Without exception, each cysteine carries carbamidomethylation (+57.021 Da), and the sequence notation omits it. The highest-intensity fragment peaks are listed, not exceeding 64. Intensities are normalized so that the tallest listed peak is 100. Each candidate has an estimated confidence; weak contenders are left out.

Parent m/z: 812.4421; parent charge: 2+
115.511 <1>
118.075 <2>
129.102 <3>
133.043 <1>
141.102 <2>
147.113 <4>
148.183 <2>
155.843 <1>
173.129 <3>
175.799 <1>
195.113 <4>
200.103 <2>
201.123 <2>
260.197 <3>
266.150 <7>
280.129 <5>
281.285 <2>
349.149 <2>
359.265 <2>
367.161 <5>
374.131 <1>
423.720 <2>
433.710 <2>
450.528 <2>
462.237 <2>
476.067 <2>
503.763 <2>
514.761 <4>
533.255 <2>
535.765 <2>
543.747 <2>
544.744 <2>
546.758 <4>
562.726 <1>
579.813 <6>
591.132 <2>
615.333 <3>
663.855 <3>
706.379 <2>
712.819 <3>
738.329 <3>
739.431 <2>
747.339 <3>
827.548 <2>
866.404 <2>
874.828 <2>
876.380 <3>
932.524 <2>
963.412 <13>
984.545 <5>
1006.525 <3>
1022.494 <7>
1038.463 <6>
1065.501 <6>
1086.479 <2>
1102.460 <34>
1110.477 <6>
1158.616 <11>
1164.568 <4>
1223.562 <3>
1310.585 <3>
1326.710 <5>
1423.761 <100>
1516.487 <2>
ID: VTPPAPETICAQVLK
Confidence in the match: 0.99
Molecular formula: C72H122N18O22S
Error: -0.3 ppm
Share of listed intensity explained: 49%
Cleavages seen: 8 of 14
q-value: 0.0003
Protein match: Uncharacterized protein (NVIE_1212, A0A060HFQ5)
Residues: 84-98
Neutral mass: 1622.870 Da
Order taken from the database: V1-T2, P6-E7, T8-Q12
Peak labels:
115.511 <1> (n/a)
118.075 <2> (n/a)
129.102 <3> (y1-H2O)
133.043 <1> (imm. C(cam))
141.102 <2> (n/a)
147.113 <4> (y1)
148.183 <2> (n/a)
155.843 <1> (n/a)
173.129 <3> (a2)
175.799 <1> (n/a)
195.113 <4> (internal PP)
200.103 <2> (internal AQ)
201.123 <2> (b2)
260.197 <3> (y2)
266.150 <7> (internal PPA)
280.129 <5> (n/a)
281.285 <2> (n/a)
349.149 <2> (n/a)
359.265 <2> (y3)
367.161 <5> (n/a)
374.131 <1> (n/a)
423.720 <2> (n/a)
433.710 <2> (n/a)
450.528 <2> (n/a)
462.237 <2> (n/a)
476.067 <2> (n/a)
503.763 <2> (n/a)
514.761 <4> (n/a)
533.255 <2> (n/a)
535.765 <2> (n/a)
543.747 <2> (n/a)
544.744 <2> (n/a)
546.758 <4> (n/a)
562.726 <1> (n/a)
579.813 <6> (y10++)
591.132 <2> (n/a)
615.333 <3> (y11++)
663.855 <3> (y12++)
706.379 <2> (n/a)
712.819 <3> (n/a)
738.329 <3> (n/a)
739.431 <2> (n/a)
747.339 <3> (n/a)
827.548 <2> (n/a)
866.404 <2> (n/a)
874.828 <2> (n/a)
876.380 <3> (n/a)
932.524 <2> (y8)
963.412 <13> (n/a)
984.545 <5> (n/a)
1006.525 <3> (n/a)
1022.494 <7> (n/a)
1038.463 <6> (n/a)
1065.501 <6> (n/a)
1086.479 <2> (n/a)
1102.460 <34> (n/a)
1110.477 <6> (n/a)
1158.616 <11> (y10)
1164.568 <4> (n/a)
1223.562 <3> (n/a)
1310.585 <3> (n/a)
1326.710 <5> (y12)
1423.761 <100> (y13)
1516.487 <2> (n/a)

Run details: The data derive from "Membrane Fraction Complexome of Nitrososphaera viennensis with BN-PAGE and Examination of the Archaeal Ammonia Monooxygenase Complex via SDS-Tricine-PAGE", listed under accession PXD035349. This one is from Nitrososphaera viennensis EN76. Recorded for this sample: strain: EN76; material: membrane fraction; medium: freshwater medium with ammonium chloride and pyruvate; setting: continuous bioreactor culture; extract: n-dodecyl-beta-D-maltoside solubilised membrane proteins, gel bands. The protein sample was treated with trypsin for digestion. Acquired on Q Exactive HF. The peak lists were processed by MaxQuant, which moves fragments of known charge to their 1+ m/z.